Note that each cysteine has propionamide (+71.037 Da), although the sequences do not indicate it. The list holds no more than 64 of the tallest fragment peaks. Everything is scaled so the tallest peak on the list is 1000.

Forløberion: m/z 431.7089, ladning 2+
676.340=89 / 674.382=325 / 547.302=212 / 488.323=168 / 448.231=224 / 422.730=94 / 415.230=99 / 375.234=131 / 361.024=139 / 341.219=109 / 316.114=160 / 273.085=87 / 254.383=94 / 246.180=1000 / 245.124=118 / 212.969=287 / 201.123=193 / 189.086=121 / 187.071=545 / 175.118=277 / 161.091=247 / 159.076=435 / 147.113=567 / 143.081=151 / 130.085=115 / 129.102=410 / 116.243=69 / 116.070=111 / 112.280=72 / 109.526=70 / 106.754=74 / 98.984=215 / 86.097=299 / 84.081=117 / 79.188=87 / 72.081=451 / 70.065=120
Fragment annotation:
72.081,imm V
159.076,a2
175.118,y1
187.071,b2
316.114,b3
448.231,y3
547.302,y4
676.340,y5
Rank 1: DAEVVCR
Certainty: high, 95%
Theoretical neutral mass: 861.4015 Da | Error: +2.1 ppm | Matched intensity: 30% | Measured neutral mass: 861.403 Da

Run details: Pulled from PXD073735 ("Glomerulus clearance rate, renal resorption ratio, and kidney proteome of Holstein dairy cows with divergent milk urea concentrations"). This sample is of Bos taurus origin. Conditions of this sample: strain: German Holstein; material: kidney cortex and medulla; medium: total mixed ration, 15% crude protein. The proteins were cleaved with trypsin. Instrument for these spectra: Q Exactive HF.